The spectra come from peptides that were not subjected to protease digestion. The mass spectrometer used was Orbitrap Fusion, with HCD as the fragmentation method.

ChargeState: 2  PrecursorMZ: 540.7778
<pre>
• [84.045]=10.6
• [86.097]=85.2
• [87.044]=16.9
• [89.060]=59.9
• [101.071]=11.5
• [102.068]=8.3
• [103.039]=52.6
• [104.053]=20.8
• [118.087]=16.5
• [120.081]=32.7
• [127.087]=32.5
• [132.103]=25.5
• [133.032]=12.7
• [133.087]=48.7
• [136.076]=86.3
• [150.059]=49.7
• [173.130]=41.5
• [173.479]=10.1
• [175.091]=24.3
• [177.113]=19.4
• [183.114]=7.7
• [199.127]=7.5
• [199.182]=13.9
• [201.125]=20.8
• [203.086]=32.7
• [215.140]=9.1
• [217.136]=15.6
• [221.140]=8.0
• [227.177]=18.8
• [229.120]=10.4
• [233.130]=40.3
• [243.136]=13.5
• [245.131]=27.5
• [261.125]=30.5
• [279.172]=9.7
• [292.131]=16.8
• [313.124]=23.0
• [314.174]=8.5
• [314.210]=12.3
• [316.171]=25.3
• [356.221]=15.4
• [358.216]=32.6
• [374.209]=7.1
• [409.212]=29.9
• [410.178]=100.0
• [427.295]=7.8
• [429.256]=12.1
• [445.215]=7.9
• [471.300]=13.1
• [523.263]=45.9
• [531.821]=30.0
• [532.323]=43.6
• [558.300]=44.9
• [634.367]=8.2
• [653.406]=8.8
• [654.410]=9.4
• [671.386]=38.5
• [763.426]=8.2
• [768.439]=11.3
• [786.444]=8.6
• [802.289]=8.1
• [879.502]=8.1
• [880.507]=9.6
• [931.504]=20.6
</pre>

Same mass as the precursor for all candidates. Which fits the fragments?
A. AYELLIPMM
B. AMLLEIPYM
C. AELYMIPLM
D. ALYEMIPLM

The peptide is AMLLEIPYM (B). b and y ions with a match: 2 for A, 11 for B, 3 for C and 2 for D.

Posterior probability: 99%
Peaks accounted for: 150.059 [y1+] | 313.124 [y2+] | 410.178 [y3+] | 523.263 [y4+] | 203.086 [b2+] | 316.171 [b3+] | 429.256 [b4+] | 558.300 [b5+] | 671.386 [b6+] | 768.439 [b7+] | 931.504 [b8+] | 175.091 [a2+] | 199.182 [internal LL-CO] | 215.140 [internal LE-CO] | 227.177 [internal LL] | 233.130 [internal PY-CO] | 243.136 [internal LE] | 261.125 [internal PY] | 356.221 [internal LLE] | 374.209 [internal IPY] | 84.045 [E-H2O immonium] | 86.097 [L/I immonium] | 104.053 [M immonium] | 136.076 [Y immonium]